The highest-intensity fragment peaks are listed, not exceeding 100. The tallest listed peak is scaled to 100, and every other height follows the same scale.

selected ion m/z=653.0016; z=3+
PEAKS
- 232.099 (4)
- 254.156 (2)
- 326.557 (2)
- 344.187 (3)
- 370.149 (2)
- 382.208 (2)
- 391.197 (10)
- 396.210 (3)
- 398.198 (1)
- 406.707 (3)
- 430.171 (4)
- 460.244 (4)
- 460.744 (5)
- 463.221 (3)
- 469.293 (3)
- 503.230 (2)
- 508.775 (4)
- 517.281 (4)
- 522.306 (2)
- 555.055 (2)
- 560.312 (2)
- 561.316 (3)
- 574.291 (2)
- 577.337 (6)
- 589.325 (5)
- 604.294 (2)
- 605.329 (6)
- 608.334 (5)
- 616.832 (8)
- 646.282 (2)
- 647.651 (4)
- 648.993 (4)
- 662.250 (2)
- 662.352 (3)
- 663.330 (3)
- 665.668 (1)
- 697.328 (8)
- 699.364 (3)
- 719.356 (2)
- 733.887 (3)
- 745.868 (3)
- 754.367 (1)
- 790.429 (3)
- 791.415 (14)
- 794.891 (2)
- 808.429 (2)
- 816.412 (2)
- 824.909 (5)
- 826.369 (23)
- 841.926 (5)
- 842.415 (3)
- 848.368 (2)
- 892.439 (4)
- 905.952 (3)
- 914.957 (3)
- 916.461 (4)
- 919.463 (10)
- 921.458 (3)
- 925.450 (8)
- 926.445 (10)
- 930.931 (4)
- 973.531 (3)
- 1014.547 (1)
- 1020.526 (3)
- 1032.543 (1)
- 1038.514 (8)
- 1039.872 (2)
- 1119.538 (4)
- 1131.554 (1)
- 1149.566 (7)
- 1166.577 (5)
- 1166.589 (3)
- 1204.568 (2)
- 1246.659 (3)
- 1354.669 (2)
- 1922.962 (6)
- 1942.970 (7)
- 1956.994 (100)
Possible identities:
1) KFDTLWQLVEHYSYK | confident
Modifications: none | Chemical formula: C94H133N21O25 | Theoretical neutral mass: 1955.9781 Da | Error: +2.5 ppm | Explained intensity: 56% | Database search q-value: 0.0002 | Protein match: Tyrosine-protein kinase SYK (SYK, P43405) | Position in protein: 233-247 | Species: Homo sapiens | Stretches of unproven order: F2-D3, T4-L5, Y12-Y14
Marked peaks: b3+ 391.197, b6++ 396.210, internal-EHY 430.171, b7++ 460.244, y7++ 463.221, a5+ 577.337, b5+ 605.329, y5+ 697.328, b11++ 699.364, b6+ 791.415, y6+ 826.369, b14++ 905.952, y14++ 914.957, b7+ 919.463, y7+ 925.450, b8-H2O+ 1014.547, y8-H2O+ 1020.526, b8+ 1032.543, y8+ 1038.514, y9-NH3+ 1149.566, y9+ 1166.589, precursor+ 1956.994

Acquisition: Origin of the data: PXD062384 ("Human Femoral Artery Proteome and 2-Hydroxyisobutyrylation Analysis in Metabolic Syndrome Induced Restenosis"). The sample was sourced from Homo sapiens. Proteins were proteolysed with trypsin. Data were collected on timsTOF Pro. Peaks come from MaxQuant's processed lists, in which most multiply charged fragments are given as 1+.